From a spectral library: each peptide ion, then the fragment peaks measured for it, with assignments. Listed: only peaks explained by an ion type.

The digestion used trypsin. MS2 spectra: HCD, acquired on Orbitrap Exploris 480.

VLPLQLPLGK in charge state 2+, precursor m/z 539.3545
129.101	999	y1-H2O
130.085	541	y1-NH3
147.112	818	y1
185.163	936	a2
187.106	632	y2-NH3
204.133	233	y2
213.158	282	b2
414.267	921	y4
433.276	542	y8++
527.352	271	y5
638.386	199	y6-NH3
655.409	367	y6
768.493	365	y7
865.544	571	y8
How sure: very strong, 99%

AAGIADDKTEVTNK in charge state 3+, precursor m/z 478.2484
115.086	444	a2
129.102	999	y1-H2O
130.086	160	y1-NH3
143.081	335	b2
147.112	368	y1
200.103	84	b3
242.150	51	internal AGI
244.129	74	y2-NH3
261.156	69	y2
362.202	117	y3
467.743	63	y8++
560.774	165	y10++
590.313	42	y5
645.826	88	y12++
691.359	99	y6
819.460	35	y7
1049.510	52	y9
1120.544	77	y10
How sure: very strong, 99%

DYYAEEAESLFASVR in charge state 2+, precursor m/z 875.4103
120.080	280	imm. F
136.075	999	imm. Y
175.118	203	y1
251.101	422	a2
279.095	382	b2
361.218	78	y3
432.255	126	y4
442.158	220	b3
513.195	68	b4
579.321	174	y5
692.410	85	y6
779.437	257	y7
908.477	279	y8
979.514	406	y9
1090.545	69	y10-H2O
1108.556	378	y10
1219.581	70	y11-H2O
1237.596	370	y11
1308.630	379	y12
How sure: strong, 90%

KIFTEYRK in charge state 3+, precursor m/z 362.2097
112.087	59	imm. R-NH3
120.081	801	imm. F
129.102	750	y1-H2O
130.086	166	y1-NH3
136.075	999	imm. Y
147.113	341	y1
225.159	61	b2-NH3
303.210	64	y2
466.276	171	y3
595.318	169	y4
696.367	241	y5
843.432	121	y6
How sure: very strong, 99%